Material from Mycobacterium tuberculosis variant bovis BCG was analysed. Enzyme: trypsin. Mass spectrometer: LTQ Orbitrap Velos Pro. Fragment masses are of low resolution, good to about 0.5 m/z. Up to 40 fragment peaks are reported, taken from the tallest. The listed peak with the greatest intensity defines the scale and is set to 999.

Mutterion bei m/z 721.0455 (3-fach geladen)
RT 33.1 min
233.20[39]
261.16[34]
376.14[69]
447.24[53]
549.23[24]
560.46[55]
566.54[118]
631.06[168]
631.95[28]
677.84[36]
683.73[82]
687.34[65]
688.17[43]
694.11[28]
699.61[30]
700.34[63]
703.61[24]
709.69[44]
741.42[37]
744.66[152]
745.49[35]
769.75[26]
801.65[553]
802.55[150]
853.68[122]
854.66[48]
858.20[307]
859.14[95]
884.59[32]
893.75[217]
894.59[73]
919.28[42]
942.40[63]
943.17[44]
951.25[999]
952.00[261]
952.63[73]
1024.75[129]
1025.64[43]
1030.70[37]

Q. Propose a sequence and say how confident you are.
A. IFDALNNIESM(+15.99)RPAIDAVR [99%]

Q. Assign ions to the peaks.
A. 233.20 a2; 261.16 b2; 376.14 b3; 447.24 b4; 560.46 b5; 566.54 y10++; 631.06 y11++; 683.73 y18+++; 687.34 y12++; 741.42 y7; 744.66 y13++; 801.65 y14++; 858.20 y15++; 893.75 y16++; 951.25 y17++; 1024.75 y18++; 1030.70 b9